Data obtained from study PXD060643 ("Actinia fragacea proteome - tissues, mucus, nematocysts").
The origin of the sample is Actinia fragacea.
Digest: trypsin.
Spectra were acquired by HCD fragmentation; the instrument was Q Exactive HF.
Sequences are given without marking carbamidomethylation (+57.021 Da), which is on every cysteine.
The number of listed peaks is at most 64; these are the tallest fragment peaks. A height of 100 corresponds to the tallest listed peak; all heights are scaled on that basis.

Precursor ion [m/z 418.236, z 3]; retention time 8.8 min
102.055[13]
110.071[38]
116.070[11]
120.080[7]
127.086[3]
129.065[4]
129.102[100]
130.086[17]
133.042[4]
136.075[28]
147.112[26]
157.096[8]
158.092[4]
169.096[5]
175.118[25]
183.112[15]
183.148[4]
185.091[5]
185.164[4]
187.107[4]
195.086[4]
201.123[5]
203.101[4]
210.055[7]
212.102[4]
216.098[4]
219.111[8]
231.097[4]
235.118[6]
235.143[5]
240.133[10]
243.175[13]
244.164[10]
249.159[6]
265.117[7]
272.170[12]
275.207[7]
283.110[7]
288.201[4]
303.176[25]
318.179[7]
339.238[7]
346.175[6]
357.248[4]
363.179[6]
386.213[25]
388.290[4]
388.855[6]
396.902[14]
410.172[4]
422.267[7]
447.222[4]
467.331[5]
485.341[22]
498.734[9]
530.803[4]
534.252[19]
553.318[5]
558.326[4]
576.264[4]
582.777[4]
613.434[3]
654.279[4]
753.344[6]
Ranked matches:
* M[Oxidation]YVTEKPLKK, probability 0.99
Elemental formula: C57H97N13O16S | Explained intensity: 44% | Bonds covered: 6 of 9 | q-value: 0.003 | Protein: Gelsolin-like protein 1 (LOC116300251, A0A6P8IEX9) | Residues: 179-188 | Neutral mass: 1251.686 Da | Stretches of unproven order: M1-V3, T4-E5
Peaks accounted for:
ion	m/z
E immonium	102.06
y1-18	129.10
y1-17	130.09
Y immonium	136.08
y1	147.11
y4^2	243.18
y2	275.21
a2	283.11
int KPL	339.24
b3-64	346.18
y3	388.29
parent-64^3	396.90
b3	410.17
y7^2	422.27
b4-64	447.22
y4-18	467.33
y4	485.34
b5-64	576.26
y5	613.43